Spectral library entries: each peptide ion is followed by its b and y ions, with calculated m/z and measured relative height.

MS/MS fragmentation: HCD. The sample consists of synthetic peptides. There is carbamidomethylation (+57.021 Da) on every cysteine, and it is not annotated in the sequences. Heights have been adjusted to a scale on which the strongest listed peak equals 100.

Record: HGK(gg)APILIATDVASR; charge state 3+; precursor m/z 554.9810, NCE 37
(175.119;13) "y1"
(195.088;5) "b2"
(254.635;2) "b4++"
(262.151;5) "y2"
(303.161;8) "b5++"
(333.188;13) "y3"
(359.703;8) "b6++"
(416.245;9) "b7++"
(432.257;58) "y4"
(437.226;10) "b3"
(508.263;25) "b4"
(547.283;27) "y5"
(605.315;4) "b5"
(648.331;60) "y6"
(718.399;30) "b6"
(719.368;100) "y7"
(831.484;34) "b7"
(832.452;54) "y8"
(944.568;3) "b8"
(945.536;18) "y9"
(1058.620;1) "y10"

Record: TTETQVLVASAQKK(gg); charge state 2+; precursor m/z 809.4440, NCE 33
(203.103;24) "b2"
(261.156;19) "y1"
(332.145;20) "b3"
(389.251;83) "y2"
(433.193;17) "b4"
(517.309;21) "y3"
(561.251;17) "b5"
(588.346;26) "y4"
(660.320;25) "b6"
(675.378;57) "y5"
(746.416;100) "y6"
(773.404;9) "b7"
(845.484;83) "y7"
(958.568;100) "y8"
(1057.636;41) "y9"
(1185.695;13) "y10"
(1286.743;15) "y11"
(1415.785;3) "y12"

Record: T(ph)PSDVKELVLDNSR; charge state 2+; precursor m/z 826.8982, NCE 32
(175.119;5) "y1"
(262.151;4) "y2"
(279.074;2) "b2"
(376.194;45) "y3"
(491.221;23) "y4"
(537.301;19) "y9++"
(586.835;22) "y10++"
(604.305;42) "y5"
(644.349;20) "y11++"
(687.865;25) "y12++"
(696.326;2) "b12++"
(703.373;44) "y6"
(736.391;100) "y13++"
(816.457;56) "y7"
(945.500;85) "y8"
(1073.595;58) "y9"
(1172.663;30) "y10"
(1287.690;37) "y11"
(1374.722;10) "y12"
(1471.775;3) "y13"